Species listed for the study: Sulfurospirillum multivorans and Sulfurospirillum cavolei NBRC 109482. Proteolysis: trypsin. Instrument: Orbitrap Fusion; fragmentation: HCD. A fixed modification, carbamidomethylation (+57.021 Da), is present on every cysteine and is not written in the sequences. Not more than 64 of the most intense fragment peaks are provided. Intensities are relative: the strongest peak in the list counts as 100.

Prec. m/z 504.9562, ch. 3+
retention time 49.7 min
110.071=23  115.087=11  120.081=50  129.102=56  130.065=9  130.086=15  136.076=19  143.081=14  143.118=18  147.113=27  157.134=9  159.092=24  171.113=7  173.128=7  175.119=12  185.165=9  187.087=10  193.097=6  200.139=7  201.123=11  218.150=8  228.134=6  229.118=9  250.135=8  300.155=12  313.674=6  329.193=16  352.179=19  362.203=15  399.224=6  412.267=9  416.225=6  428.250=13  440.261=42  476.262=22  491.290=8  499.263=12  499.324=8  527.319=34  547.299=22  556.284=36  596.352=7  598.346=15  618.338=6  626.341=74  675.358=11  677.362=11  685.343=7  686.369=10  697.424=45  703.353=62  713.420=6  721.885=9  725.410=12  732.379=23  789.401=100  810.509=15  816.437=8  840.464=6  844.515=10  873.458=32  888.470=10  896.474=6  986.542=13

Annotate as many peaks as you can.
[(110.071, "imm(H)"), (120.081, "imm(F)"), (129.102, "y1-H2O"), (130.086, "y1-NH3"), (147.113, "y1"), (200.139, "b2"), (250.135, "y4²⁺"), (300.155, "int ADI"), (352.179, "y6²⁺"), (362.203, "y3"), (399.224, "int ADIV"), (428.250, "b4"), (499.263, "y4"), (499.324, "a5"), (527.319, "b5"), (556.284, "y5"), (675.358, "b13-NH3²⁺"), (685.343, "y6-H2O"), (697.424, "b7"), (703.353, "y6"), (810.509, "b8"), (816.437, "y7"), (873.458, "y8"), (986.542, "y9")]

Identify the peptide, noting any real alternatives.
KADIVLGIFGHSQK (confidence 0.99)

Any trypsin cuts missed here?
Cleavage did not occur after K1; the total is 1.